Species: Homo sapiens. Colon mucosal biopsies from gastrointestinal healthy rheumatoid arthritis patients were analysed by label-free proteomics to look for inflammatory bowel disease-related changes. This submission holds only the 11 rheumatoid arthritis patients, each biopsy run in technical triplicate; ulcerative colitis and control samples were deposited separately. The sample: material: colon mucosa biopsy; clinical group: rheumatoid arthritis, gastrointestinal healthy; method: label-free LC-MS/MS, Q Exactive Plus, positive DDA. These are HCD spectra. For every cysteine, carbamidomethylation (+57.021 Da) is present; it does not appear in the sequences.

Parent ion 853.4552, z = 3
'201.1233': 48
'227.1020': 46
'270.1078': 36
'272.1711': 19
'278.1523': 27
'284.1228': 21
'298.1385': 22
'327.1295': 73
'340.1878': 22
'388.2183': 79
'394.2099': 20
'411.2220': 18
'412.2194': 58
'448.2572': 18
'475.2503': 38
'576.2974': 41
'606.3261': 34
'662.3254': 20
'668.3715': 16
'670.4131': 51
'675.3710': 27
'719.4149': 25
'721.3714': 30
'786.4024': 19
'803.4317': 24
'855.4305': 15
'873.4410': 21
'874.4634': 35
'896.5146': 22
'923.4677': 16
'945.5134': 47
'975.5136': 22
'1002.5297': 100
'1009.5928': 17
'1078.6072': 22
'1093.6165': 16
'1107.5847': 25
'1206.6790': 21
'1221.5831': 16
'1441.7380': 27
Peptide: DLSLKIPEISIQDMTAQVTSPSGK
ID confidence: 90%
Chemical formula: C110H188N28O39S
Calculated mass: 2557.3309 Da
Mass error: +5.0 ppm
Intensity explained: 42%
Bond coverage: 11 of 23
Protein: Filamin-A (FLNA, P21333)
Residues: 2161-2184
Organism: Homo sapiens
Neutral mass: 2557.344 Da
Order taken from the database: D1-I6, P7-E8, S10-Q12, D13-M14, P21-K24
Annotation: 388.22 [y4] | 670.41 [b6] | 201.12 [a2] | 576.30 [y6] | 475.25 [y5] | 874.46 [y9] | 675.37 [y7] | 803.43 [y8] | 298.14 [b3-H2O] | 896.51 [b8] | 340.19 [internal IPE] | 1078.61 [b10-H2O] | 975.51 [y10] | 786.40 [y8-NH3] | 411.22 [b4-H2O] | 1009.59 [b9] | 1221.58 [y12]